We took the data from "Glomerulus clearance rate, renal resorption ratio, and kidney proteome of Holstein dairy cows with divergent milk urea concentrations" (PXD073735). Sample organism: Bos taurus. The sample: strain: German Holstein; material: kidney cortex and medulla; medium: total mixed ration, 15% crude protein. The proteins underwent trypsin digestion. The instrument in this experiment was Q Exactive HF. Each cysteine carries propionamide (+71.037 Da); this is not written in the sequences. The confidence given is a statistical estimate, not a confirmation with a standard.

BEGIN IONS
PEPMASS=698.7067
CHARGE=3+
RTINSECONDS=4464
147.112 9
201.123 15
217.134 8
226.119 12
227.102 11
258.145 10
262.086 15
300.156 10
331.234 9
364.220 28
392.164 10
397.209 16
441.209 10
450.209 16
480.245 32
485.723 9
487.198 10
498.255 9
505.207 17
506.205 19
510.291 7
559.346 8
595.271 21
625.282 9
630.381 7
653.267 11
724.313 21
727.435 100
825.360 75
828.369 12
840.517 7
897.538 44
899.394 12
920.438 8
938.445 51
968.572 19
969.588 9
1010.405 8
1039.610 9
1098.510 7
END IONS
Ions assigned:
* 147.112 = y1 +K
* 331.234 = y3 +LA
* 559.346 = y5 +LD
* 630.381 = y6 +A
* 727.435 = y7 +P
* 364.220 = y7²⁺
* 840.517 = y8 +L
* 897.538 = y9 +G
* 968.572 = y10 +A
* 1039.610 = y11 +A
* 201.123 = y2-NH3
* 300.156 = int(ALD)
* 397.209 = int(PALD)
* 498.255 = int(PESLA)
* 510.291 = int(PALDL)
Match: GVPESLASGEGAAAGLPALDLAK [highly likely, 90%]
Mods: none
Chemical formula: C91H152N24O32
Theoretical neutral mass: 2093.1004 Da
Precursor mass error: -1.0 ppm
Matched intensity: 41%
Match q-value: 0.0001
Organism: Bos taurus
Observed mass: 2093.098 Da
Residues the ladder does not order: G1-A12, L19-D20, L21-A22